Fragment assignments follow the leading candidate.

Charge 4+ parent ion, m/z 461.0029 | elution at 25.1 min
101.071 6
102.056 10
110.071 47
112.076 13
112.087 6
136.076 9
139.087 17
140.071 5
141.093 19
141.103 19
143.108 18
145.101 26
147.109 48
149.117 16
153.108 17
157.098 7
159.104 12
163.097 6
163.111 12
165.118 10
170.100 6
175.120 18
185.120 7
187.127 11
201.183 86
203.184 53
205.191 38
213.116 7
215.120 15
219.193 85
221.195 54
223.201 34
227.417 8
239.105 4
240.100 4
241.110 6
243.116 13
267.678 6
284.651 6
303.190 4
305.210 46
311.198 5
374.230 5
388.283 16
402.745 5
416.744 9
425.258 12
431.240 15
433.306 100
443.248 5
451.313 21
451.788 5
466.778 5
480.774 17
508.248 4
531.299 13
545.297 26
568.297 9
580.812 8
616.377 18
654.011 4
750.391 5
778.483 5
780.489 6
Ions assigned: y_1 +R = 175.12; y_3 +QQ = 431.24; y_4 +H = 568.30; y_4(2+) = 284.65; b_4(2+) = 416.74; b_5(2+) +Q = 480.77; b_6(2+) +E = 545.30; b_7(2+) +A = 580.81; immonium Q = 101.07; immonium E = 102.06; immonium H = 110.07; immonium R-17 = 112.09
Assignment: (itraq8)-LREEQEALHQQR
Estimated confidence: 90%
Other contenders: -
Monoisotopic mass: 1839.9858 Da | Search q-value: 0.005 | Precursor neutral mass: 1839.982 Da | Residues whose order the peaks leave open: L1-E4

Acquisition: The specimen is from Capra hircus. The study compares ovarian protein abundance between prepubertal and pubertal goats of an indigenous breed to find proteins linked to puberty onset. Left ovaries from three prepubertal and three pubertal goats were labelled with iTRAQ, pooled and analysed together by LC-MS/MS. Experimental condition: strain: Anhui white goat; material: ovary; itraq mix: prepubertal and pubertal ovaries. Digestion of the proteins employed trypsin. MS/MS acquired on Q Exactive HF.